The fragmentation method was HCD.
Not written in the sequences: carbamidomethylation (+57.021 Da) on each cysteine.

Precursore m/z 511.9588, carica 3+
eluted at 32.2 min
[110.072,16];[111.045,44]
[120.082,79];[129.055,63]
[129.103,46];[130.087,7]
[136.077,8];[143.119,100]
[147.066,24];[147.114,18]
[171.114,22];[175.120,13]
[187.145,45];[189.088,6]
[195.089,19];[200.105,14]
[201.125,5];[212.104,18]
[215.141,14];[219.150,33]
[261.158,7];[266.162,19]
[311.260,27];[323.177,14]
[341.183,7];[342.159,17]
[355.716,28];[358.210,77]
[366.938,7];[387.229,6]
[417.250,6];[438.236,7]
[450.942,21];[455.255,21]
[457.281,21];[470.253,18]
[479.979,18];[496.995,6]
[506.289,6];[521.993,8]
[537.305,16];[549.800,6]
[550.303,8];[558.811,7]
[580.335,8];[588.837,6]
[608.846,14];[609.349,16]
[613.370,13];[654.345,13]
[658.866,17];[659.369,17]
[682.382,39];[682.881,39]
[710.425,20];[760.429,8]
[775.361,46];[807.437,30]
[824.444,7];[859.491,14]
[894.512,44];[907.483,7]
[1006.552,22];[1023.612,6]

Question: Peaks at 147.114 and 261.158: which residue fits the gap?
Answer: A gap of 114.044 fits asparagine (N), residue mass 114.043.

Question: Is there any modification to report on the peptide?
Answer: No, none.

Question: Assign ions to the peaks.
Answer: a2 = 143.119, imm F = 120.082, y3 = 358.210, y1-H2O = 129.103, y9 = 894.512, y13²⁺ isotope = 682.881, y13²⁺ = 682.382, y7²⁺ = 355.716, b2 = 171.114, y4 = 457.281, y13³⁺ = 455.255, y7 = 710.425, internal-FGHK = 470.253, y1 = 147.114, internal-FGH = 342.159, internal-PSPGVV = 537.305, y12²⁺ isotope = 609.349, imm H = 110.072, y12²⁺ = 608.846, y6 = 613.370, y11²⁺ = 580.335, b8 = 824.444, y1-NH3 = 130.087, internal-PSPGV = 438.236, y2 = 261.158, y3-NH3 = 341.183, parent-NH3³⁺ = 506.289, b12²⁺ = 588.837

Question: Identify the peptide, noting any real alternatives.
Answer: GIFGHKPSPGVVPNK, 99%